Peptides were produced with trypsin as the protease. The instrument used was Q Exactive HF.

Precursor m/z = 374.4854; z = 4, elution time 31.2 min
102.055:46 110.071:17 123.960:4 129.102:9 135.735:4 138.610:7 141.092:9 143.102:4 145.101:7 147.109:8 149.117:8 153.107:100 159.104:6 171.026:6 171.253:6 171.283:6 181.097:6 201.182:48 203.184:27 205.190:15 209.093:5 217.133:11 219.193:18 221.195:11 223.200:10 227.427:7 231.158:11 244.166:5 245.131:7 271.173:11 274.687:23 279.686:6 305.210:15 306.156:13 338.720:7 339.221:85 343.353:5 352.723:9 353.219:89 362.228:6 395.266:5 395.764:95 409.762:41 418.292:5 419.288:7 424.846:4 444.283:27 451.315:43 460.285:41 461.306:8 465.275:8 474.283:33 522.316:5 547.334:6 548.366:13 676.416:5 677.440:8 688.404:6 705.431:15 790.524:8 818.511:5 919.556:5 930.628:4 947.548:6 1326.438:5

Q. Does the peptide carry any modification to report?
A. Yes. Modification(s): an iTRAQ 8-plex tag on the N-terminus and an iTRAQ 8-plex tag on K7.

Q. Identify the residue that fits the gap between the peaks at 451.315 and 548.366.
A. They sit 97.051 apart, and that matches proline (P) (residue mass 97.053).

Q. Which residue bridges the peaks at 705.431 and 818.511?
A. Spacing 113.080 -> leucine or isoleucine (L/I), residue mass 113.084.

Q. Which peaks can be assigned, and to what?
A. {"b3^2": 353.219, "Imm-E": 102.055, "y1": 451.315, "y5-H2O^2": 460.285, "b4^2": 409.762, "b5^2": 474.283, "y2^2": 274.687, "cleaved tag": 305.210, "b3": 705.431, "y2": 548.366, "b1^2": 231.158, "b2-NH3^2": 271.173, "b5-H2O^2": 465.275, "b1": 461.306, "a3": 677.440, "b5": 947.548, "b2^2": 279.686, "b3-NH3": 688.404, "y5-H2O": 919.556, "b4": 818.511}

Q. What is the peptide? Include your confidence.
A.
1. [iTRAQ8plex]-RPFLEPK[iTRAQ8plex] (prob. 99%)

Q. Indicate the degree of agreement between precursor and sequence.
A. From the calculated m/z, 374.4868, an error of -3.6 ppm follows.

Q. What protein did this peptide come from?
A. General transcription factor II-I (GTF2I, A0A452DXC3), residues 186 to 192; number of other genes with the same peptide: 3.

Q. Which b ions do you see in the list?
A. b1, b2, b3, b4 and b5.